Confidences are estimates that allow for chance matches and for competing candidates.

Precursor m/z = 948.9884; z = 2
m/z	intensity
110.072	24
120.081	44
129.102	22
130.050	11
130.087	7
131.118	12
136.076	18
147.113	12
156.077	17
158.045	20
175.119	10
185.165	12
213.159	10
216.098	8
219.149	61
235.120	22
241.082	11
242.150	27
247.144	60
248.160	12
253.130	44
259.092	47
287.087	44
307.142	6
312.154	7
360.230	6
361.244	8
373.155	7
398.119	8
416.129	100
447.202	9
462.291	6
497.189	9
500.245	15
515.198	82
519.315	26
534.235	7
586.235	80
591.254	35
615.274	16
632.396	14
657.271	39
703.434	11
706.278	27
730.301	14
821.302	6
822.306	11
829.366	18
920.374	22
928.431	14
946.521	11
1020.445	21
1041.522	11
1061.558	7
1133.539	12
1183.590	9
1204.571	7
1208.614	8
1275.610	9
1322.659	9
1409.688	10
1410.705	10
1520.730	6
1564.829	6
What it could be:
1) FVIQSNFDNEALGTLTK (0.99)
Modifications: none; Chemical formula: C85H133N21O28; Monoisotopic mass: 1895.9629 Da; Error: -0.3 ppm; Bond coverage: 13 of 16; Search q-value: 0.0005; Precursor neutral mass: 1895.962 Da
Labelled peaks:
219.149  a2
247.144  b2
120.081  imm. F
242.150  internal ALG
519.315  y5
129.102  y1-H2O
632.396  y6
248.160  y2
147.113  y1
703.434  y7
946.521  y9
1409.688  y13
1322.659  y12
361.244  y3
1208.614  y11
130.087  y1-NH3
1520.730  y14-NH3
462.291  y4
360.230  b3

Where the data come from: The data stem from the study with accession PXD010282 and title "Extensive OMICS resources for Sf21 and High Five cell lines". The study covers Spodoptera frugiperda and Trichoplusia ni. Recorded for this sample: strain: Sf21; material: cells; extract: tryptic peptides, high pH reversed-phase prefractionated; method: MaxQuant Andromeda peak list, HCD FTMS. The protein sample was treated with trypsin for digestion. Where isotope peaks gave a fragment's charge, it was converted to its singly charged m/z.